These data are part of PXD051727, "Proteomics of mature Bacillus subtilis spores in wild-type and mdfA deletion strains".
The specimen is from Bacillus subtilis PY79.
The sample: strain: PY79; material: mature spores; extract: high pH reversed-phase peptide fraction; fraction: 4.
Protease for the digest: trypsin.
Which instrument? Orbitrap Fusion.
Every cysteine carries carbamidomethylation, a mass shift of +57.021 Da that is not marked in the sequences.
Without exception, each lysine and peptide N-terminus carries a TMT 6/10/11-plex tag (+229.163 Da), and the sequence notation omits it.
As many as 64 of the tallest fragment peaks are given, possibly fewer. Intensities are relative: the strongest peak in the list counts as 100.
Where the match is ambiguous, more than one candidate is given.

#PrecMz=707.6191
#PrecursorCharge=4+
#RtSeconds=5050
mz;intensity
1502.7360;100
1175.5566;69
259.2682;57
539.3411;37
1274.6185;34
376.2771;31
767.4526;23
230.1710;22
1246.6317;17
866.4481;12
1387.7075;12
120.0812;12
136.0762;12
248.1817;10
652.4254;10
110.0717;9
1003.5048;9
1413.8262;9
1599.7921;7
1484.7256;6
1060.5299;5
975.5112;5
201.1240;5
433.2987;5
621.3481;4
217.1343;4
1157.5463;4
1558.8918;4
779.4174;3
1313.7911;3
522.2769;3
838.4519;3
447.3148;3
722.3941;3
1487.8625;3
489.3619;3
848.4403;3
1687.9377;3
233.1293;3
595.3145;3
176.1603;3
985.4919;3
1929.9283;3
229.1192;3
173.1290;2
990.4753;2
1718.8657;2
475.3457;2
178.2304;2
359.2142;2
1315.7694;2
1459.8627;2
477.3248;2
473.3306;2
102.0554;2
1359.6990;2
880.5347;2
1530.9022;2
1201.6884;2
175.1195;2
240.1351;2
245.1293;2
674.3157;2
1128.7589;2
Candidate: EYVTGSHGDVLDPFGGSIDIYK (prob. 0.50); alternatively EYVTGSHGDVIDPFGGSIDIYK (prob. 0.50)
I/L variants: identical fragment masses.
Neutral mass: 2826.447 Da
Peaks accounted for for the leading candidate:
ion	m/z
y1	376.2771
y2	539.3411
y3	652.4254
y4	767.4526
y5	880.5347
b1	359.2142
b2	522.2769
b3	621.3481
b4	722.3941
b5	779.4174
b6	866.4481
b7	1003.5048
b8	1060.5299
b9	1175.5566
b10	1274.6185
b11	1387.7075
b12	1502.7360
b13	1599.7921
b6-H2O	848.4403
b7-H2O	985.4919
b9-H2O	1157.5463
b12-H2O	1484.7256
b17-H2O	1929.9283
a6	838.4519
a7	975.5112
a10	1246.6317
internal-VT-CO	173.1290
internal-VT	201.1240
internal-PF-CO	217.1343
internal-LD	229.1192
internal-PF	245.1293
imm E	102.0554
imm H	110.0717
imm F	120.0812
imm Y	136.0762
tag ion	230.1710